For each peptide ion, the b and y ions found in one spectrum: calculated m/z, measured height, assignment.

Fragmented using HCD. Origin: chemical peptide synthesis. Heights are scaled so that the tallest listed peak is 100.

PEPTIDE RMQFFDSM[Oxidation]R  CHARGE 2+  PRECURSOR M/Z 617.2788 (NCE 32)
175.12	33	y1
409.19	33	y3
563.28	17	b4
710.34	8	b5
825.37	100	b6
912.40	17	b7

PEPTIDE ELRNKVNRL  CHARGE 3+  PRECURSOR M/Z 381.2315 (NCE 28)
251.16	3	y4 2+
288.20	3	y2
315.21	3	y5 2+
370.72	10	b6 2+
372.23	3	y6 2+
399.24	8	b3
402.25	100	y3
450.28	25	y7 2+
501.31	60	y4
505.80	9	b8 2+
506.82	24	y8 2+
513.28	7	b4
629.41	2	y5
641.37	16	b5

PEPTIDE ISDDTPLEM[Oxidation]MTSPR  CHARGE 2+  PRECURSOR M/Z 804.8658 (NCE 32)
175.12	22	y1
201.12	24	b2
272.17	15	y2
316.15	5	b3
359.20	6	y3
431.18	11	b4
460.25	11	y4
532.22	9	b5
539.26	37	y9 2+
738.33	24	y6
867.37	25	y7
980.45	14	y8
1077.51	100	y9
1178.55	10	y10
1293.58	7	y11
1495.64	7	y13

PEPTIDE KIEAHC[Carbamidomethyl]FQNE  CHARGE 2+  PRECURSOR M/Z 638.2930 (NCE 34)
148.06	47	y1
242.19	23	b2
262.10	100	y2
290.17	7	b5 2+
370.18	60	b6 2+
371.23	28	b3
390.16	23	y3
442.27	19	b4
443.72	51	b7 2+
507.74	84	b8 2+
537.23	9	y4
564.77	49	b9 2+
579.32	98	b5
697.26	9	y5
739.36	53	b6
834.32	28	y6
886.42	58	b7
905.36	14	y7
1014.48	51	b8
1034.40	26	y8
1128.53	7	b9
1147.48	12	y9

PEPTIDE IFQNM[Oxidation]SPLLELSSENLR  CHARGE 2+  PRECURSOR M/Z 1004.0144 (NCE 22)
175.12	18	y1
261.16	9	b2
389.22	27	b3
402.25	27	y3
503.26	18	b4
531.29	9	y4
618.32	36	y5
650.30	36	b5
705.35	73	y6
737.33	36	b6
809.91	18	y14 2+
818.44	64	y7
873.94	73	y15 2+
947.47	100	b8
1060.56	55	y9
1189.59	18	b10
1270.70	73	y11
1302.68	18	b11
1357.73	36	y12
1618.81	18	y14

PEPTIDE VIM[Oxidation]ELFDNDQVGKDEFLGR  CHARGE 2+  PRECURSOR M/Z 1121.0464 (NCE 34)
175.12	17	y1
213.16	40	b2
232.14	33	y2
345.22	22	y3
360.20	53	b3
489.24	64	b4
492.29	34	y4
602.32	17	b5
621.34	86	y5
632.32	4	y11 2+
689.34	4	y12 2+
736.36	47	y6
746.85	4	y13 2+
749.39	3	b6
820.39	19	y14 2+
864.46	17	y7
876.93	9	y15 2+
921.48	100	y8
1014.97	5	y17 2+
1020.55	38	y9
1148.61	51	y10
1263.63	26	y11
1377.68	51	y12
1492.70	53	y13
1639.77	60	y14
1752.86	16	y15
1881.90	9	y16

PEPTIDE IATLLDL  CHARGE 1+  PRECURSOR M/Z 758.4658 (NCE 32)
185.13	29	b2
247.13	16	y2
286.18	100	b3
360.21	11	y3
399.26	55	b4
512.34	5	b5
627.37	4	b6

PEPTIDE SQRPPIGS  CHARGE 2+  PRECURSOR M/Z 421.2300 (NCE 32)
106.05	74	y1
163.07	82	y2
216.10	29	b2
235.13	32	b4 2+
283.66	55	b5 2+
340.20	3	b6 2+
368.71	8	b7 2+
372.20	98	b3
373.21	22	y4
469.25	49	b4
470.26	55	y5
626.36	100	y6
679.39	96	b6
736.41	43	b7
754.42	8	y7

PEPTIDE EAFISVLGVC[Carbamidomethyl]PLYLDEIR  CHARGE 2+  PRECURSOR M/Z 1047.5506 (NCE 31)
175.12	10	y1
201.09	23	b2
288.20	11	y2
348.16	38	b3
417.25	22	y3
461.24	9	b4
532.27	7	y4
548.27	7	b5
589.80	1	y9 2+
645.36	11	y5
647.34	9	b6
760.42	3	b7
808.42	9	y6
817.45	3	b8
921.50	1	y7
1018.56	42	y8
1178.59	71	y9
1277.66	24	y10
1334.68	100	y11
1447.76	49	y12
1449.74	7	b13
1546.83	10	y13
1633.86	15	y14